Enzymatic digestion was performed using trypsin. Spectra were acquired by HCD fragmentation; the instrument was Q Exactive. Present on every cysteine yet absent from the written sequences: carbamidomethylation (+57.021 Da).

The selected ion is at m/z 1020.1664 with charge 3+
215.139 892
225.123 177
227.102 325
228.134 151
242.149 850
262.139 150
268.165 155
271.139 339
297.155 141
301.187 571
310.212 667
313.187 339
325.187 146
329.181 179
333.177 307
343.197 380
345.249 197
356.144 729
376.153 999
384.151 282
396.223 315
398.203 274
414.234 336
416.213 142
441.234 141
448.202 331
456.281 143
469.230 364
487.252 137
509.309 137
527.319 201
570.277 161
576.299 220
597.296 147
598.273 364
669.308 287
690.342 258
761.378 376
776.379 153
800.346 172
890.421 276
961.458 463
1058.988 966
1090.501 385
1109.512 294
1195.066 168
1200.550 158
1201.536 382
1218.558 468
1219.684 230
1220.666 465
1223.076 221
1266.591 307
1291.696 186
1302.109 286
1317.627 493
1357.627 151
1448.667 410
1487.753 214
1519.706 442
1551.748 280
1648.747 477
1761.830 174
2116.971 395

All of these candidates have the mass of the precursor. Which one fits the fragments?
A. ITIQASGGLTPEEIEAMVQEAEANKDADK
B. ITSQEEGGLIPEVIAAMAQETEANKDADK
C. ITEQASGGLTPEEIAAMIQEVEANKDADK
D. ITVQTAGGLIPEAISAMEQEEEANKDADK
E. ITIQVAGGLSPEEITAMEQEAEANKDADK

A, sequence ITIQASGGLTPEEIEAMVQEAEANKDADK. The b and y ions that match come to 24 for A, 8 for B, 8 for C, 10 for D and 13 for E.

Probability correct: 0.99
Marked peaks: b2 = 215.139, int. PE = 227.102, int. VQ = 228.134, int. IQ = 242.149, y2 = 262.139, b3-H2O = 310.212, int. IQA = 313.187, int. TIQ-H2O = 325.187, int. GGLT = 329.181, y3 = 333.177, int. TIQ = 343.197, int. PEE = 356.144, int. TIQA = 414.234, int. LTPE = 441.234, y4 = 448.202, b4 = 456.281, int. PEEI = 469.230, b5-H2O = 509.309, b5 = 527.319, y5 = 576.299, int. PEEIE = 598.273, int. PEEIEA = 669.308, y6 = 690.342, y7 = 761.378, y8 = 890.421, y9 = 961.458, y19^2 = 1058.988, y10 = 1090.501, y20^2 = 1109.512, y11-H2O = 1200.550, y11-NH3 = 1201.536, y11 = 1218.558, y23^2 = 1223.076, y24^2 = 1266.591, y25^2 = 1302.109, y12 = 1317.627, y26-NH3^2 = 1357.627, y13 = 1448.667, y14 = 1519.706, y15 = 1648.747, y16 = 1761.830, y19 = 2116.971